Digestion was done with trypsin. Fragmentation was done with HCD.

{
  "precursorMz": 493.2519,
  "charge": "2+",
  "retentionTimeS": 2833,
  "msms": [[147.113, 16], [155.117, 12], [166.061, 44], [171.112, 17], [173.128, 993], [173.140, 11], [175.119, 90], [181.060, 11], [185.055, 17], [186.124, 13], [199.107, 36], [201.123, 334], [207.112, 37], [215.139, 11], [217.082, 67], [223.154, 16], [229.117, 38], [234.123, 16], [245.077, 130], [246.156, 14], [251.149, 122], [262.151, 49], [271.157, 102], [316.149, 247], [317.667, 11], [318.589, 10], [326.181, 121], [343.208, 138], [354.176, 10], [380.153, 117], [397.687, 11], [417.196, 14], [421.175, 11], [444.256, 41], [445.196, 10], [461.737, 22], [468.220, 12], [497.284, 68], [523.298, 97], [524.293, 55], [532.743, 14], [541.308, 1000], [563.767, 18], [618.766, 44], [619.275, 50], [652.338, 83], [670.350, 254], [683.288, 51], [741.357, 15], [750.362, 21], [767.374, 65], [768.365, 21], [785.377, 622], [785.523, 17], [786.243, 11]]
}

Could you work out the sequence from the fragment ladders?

The precursor ion (m/z 493.2519, charge 2+) has a neutral mass of 984.489 Da.

The y series goes from the C-terminus, and its starting value is water plus a proton (19.018):
y1 175.119: +156.101 = R
y2 246.156: +71.037 = A
y3 343.208: +97.052 = P
y4 444.256: +101.048 = T
y5 541.308: +97.052 = P
y6 670.350: +129.042 = E
y7 785.377: +115.027 = D
What remains between the final y ion and the whole peptide (MH+)? 200.12 = tentatively L/I + S, or T + V, order unknown

Here is the b series, read from the N-terminus and starting from a proton (1.007):
b2 201.123: +200.116 = tentatively L/I + S, or T + V, order unknown
b3 316.149: +115.026 = D
b4 445.196: +129.047 = E

Sequence with mass gaps: [gap 200.116]DEPTPAR.

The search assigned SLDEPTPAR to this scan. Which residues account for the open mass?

- SL: calculated 200.116, observed 200.116
Total: 984.488 Da calculated, 984.489 Da from the precursor.

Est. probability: 0.99
Ions assigned: internal PT-CO at 171.11 | a2 at 173.13 | y1 at 175.12 | internal PT at 199.11 | b2 at 201.12 | internal DE-CO at 217.08 | internal LD at 229.12 | internal DE at 245.08 | y2 at 246.16 | y5-H2O²⁺ at 262.15 | y5²⁺ at 271.16 | b3 at 316.15 | y3-NH3 at 326.18 | y3 at 343.21 | a4 at 417.20 | y4 at 444.26 | b4 at 445.20 | y5-H2O at 523.30 | y5 at 541.31 | y6-H2O at 652.34 | y6 at 670.35 | y7-H2O at 767.37 | y7 at 785.38